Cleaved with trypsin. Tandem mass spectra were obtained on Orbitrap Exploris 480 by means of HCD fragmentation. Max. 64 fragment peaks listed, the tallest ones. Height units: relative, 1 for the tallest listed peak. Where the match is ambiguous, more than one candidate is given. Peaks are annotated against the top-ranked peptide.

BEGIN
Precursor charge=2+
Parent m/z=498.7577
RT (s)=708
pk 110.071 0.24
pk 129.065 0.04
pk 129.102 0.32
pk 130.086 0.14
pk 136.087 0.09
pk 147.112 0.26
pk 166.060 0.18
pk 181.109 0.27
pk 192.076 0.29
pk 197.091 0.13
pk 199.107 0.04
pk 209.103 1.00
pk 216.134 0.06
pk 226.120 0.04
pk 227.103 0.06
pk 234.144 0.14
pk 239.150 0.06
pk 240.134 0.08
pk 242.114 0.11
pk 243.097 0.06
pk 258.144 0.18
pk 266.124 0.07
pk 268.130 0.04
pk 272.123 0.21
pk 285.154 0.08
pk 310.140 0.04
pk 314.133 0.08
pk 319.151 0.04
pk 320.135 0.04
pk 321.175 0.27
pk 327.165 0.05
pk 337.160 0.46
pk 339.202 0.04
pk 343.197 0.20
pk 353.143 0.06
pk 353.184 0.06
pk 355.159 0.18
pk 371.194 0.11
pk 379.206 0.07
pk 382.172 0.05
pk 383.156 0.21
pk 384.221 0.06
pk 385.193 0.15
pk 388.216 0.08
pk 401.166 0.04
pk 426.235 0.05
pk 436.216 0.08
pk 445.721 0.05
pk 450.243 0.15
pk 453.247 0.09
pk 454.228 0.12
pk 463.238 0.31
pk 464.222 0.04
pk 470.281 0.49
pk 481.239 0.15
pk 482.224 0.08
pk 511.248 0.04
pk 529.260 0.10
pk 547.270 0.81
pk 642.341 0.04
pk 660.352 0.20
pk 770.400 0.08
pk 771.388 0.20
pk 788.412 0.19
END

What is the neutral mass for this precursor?
M = (m/z − 1.00728) × 2 = 995.501 Da.

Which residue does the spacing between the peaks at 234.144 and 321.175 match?
The spacing of 87.031 matches serine (S), whose residue mass is 87.032.

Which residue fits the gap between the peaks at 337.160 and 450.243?
Gap: 113.083 | Match: leucine or isoleucine (L/I) | Residue mass: 113.084

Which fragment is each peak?
m/z 110.071: imm H
m/z 129.102: y1-H2O
m/z 130.086: y1-NH3
m/z 147.112: y1
m/z 181.109: a2
m/z 199.107: int PE-CO
m/z 209.103: b2
m/z 216.134: y2-H2O
m/z 227.103: int PE
m/z 234.144: y2
m/z 266.124: int HQ
m/z 314.133: int PES
m/z 319.151: b3-H2O
m/z 320.135: b3-NH3
m/z 321.175: y3
m/z 337.160: b3
m/z 339.202: int QIP
m/z 379.206: int HQI
m/z 401.166: int PESS
m/z 450.243: b4
m/z 463.238: y8^2
m/z 529.260: y5-H2O
m/z 547.270: y5
m/z 642.341: y6-H2O
m/z 660.352: y6
m/z 770.400: y7-H2O
m/z 771.388: y7-NH3
m/z 788.412: y7

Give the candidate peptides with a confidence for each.
AHQIPESSK
Chance of being right: 99%
Competing matches: none in contention

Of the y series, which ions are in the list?
y1, y2, y3, y5, y6, y7 and y8.